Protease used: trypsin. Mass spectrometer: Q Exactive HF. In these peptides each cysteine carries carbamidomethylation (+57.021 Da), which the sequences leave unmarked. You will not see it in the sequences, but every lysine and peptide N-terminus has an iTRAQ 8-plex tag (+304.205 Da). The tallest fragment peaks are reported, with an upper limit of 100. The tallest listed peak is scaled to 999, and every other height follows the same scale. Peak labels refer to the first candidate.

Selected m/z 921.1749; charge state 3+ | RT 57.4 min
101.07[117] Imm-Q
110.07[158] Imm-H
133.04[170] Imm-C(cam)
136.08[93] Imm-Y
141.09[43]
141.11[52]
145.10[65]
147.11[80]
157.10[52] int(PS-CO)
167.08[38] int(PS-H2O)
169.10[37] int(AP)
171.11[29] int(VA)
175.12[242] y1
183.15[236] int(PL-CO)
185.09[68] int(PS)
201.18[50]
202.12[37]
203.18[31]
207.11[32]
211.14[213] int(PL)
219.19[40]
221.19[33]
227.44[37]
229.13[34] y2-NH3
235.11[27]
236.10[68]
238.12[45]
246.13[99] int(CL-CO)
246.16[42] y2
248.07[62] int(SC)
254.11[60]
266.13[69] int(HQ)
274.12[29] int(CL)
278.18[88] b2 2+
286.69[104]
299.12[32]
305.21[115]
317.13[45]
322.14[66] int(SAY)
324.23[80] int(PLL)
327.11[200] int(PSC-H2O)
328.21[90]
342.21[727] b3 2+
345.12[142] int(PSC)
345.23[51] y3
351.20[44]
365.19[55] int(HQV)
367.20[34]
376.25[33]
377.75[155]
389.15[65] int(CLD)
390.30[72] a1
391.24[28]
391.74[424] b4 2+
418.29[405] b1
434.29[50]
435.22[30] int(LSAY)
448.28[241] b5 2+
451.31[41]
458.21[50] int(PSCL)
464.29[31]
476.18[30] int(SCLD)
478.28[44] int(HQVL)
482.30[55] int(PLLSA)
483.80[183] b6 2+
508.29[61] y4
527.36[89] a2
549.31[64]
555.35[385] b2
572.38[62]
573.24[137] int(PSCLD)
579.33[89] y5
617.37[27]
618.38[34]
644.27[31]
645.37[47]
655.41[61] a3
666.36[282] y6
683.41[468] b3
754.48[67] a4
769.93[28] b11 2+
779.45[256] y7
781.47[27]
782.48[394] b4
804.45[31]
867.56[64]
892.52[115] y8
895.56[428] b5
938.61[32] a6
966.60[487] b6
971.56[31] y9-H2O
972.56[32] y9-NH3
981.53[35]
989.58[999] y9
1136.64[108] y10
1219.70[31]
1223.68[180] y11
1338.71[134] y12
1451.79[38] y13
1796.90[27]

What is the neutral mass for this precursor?
The value is 2760.503 Da, the product of (m/z − 1.00728) and 3.

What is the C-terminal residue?
Arginine (R).

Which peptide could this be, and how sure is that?
IHQVLAPSCLDSFPLLSAYVAR, very high

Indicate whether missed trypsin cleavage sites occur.
Zero.

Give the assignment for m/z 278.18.
m/z 278.18: b2 2+, the first 2 residues (IH), charge 2+.

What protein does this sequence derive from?
Glutathione S-transferase P (GSTP1, Q9TTY8), residues 162 to 183; number of other genes with the same peptide: 2.

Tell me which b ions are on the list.
b1, b2, b3, b4, b5, b6 and b11.